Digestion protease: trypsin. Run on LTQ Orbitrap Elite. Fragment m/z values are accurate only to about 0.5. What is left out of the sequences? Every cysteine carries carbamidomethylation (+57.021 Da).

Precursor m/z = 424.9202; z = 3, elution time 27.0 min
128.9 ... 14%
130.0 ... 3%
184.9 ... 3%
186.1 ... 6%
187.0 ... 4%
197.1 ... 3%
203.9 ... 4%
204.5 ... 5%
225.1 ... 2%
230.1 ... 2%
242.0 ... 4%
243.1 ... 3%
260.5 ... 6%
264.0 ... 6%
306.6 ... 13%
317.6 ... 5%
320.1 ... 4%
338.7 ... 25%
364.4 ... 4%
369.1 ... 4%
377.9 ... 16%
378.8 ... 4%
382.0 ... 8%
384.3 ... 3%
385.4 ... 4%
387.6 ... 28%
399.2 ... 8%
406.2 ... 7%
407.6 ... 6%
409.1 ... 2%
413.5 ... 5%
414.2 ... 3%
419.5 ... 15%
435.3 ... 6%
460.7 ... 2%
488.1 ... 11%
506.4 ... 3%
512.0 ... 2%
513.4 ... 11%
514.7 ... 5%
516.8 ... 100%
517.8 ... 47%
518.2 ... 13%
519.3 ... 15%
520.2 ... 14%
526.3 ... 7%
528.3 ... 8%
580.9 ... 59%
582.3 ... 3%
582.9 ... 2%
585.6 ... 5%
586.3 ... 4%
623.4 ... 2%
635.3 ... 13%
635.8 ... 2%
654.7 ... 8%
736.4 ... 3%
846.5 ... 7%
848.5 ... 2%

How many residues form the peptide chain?
Residue count: 11.

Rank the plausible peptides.
IKGKVLDICAR
ID confidence: 0.99

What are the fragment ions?
* 242.0 = b2
* 338.7 = y9-H2O+++
* 377.9 = b7++
* 387.6 = y10+++
* 406.2 = y3
* 488.1 = y8++
* 516.8 = y9++
* 519.3 = y4
* 526.3 = b5
* 846.5 = y7